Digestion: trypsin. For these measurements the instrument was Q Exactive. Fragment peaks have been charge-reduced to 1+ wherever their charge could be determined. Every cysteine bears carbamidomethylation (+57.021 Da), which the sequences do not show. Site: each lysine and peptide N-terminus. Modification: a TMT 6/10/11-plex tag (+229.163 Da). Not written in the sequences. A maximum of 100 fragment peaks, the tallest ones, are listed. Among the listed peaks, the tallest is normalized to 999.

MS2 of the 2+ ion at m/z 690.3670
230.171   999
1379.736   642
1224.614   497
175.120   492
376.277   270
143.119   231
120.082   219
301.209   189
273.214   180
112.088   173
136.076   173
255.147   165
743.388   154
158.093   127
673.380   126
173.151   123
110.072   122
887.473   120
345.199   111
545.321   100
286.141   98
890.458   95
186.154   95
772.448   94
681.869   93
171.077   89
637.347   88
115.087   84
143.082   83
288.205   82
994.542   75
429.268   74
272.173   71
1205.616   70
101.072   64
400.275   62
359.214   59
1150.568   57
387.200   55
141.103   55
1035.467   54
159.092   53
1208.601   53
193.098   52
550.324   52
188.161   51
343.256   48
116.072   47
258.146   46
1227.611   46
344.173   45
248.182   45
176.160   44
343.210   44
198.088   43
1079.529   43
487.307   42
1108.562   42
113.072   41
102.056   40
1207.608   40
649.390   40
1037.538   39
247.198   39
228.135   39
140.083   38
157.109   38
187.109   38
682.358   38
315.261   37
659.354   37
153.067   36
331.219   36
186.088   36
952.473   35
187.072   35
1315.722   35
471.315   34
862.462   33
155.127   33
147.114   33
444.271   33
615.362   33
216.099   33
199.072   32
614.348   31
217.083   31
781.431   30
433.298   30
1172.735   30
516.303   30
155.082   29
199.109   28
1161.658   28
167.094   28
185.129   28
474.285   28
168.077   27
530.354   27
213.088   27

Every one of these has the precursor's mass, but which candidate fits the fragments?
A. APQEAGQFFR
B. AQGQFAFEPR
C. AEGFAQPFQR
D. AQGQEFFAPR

AQGQEFFAPR, option D.

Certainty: 99%
Peak labels: 230.171 tag ion, 1379.736 prec, 175.120 y1, 120.082 Imm-F, 301.209 b1, 273.214 a1, 112.088 Imm-R-NH3, 255.147 y2-NH3, 743.388 b5, 158.093 y1-NH3, 890.458 b6, 637.347 y5, 429.268 b2, 272.173 y2, 1205.616 b9, 101.072 Imm-Q, 343.210 y3, 1079.529 y9, 1108.562 b8, 102.056 Imm-E, 1037.538 b7, 157.109 y1-H2O, 862.462 a6, 614.348 b4